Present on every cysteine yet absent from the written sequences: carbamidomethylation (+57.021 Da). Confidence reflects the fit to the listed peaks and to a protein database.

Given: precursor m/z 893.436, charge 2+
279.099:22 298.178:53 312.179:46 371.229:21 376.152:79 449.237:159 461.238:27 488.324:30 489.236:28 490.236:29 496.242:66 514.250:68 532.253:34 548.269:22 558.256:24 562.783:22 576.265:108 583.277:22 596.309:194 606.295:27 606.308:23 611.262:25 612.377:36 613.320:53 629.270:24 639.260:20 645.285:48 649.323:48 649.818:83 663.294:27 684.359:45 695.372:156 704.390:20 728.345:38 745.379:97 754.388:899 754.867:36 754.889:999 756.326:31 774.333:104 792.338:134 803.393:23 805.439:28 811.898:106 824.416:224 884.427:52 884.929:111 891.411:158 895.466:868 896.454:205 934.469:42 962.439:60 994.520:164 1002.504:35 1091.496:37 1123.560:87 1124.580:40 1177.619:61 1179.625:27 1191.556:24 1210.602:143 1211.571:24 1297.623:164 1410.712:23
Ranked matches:
- YDPLSSEVAEVFHHR (0.99)
Modified residues: none; Theoretical neutral mass: 1784.8482 Da; Intensity explained: 83%; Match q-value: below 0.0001; Order not shown by the fragments: H14-R15
Matched peaks: 754.889 is y13²⁺ isotope, 754.388 is y13²⁺, 895.466 is y7, 824.416 is y6, 596.309 is y4, 1297.623 is y11, 994.520 is y8, 449.237 is y3, 891.411 is b8, 695.372 is y5, 1210.602 is y10, 792.338 is b7, 884.929 is precursor-NH3²⁺, 576.265 is b5, 811.898 is y14²⁺, 774.333 is b7-H2O, 745.379 is y13-H2O²⁺, 1123.560 is y9, 376.152 is b3, 514.250 is internal PLSSE, 962.439 is b9, 613.320 is internal PLSSEV, 298.178 is internal PLS, 884.427 is precursor-H2O²⁺, 649.323 is y11²⁺, 645.285 is b6-H2O, 312.179 is y2, 1091.496 is b10, 489.236 is b4, 663.294 is b6, 461.238 is a4, 558.256 is b5-H2O, 803.393 is y14-NH3²⁺, 1410.712 is y12, 279.099 is b2, 548.269 is a5

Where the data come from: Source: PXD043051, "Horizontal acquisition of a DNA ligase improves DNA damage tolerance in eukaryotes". Sample organism: Adineta vaga. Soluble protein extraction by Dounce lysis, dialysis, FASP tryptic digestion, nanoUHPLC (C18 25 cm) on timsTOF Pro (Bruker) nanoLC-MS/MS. Conditions of this sample: material: whole animal soluble protein extract. The proteins underwent trypsin digestion. Instrument used: timsTOF Pro.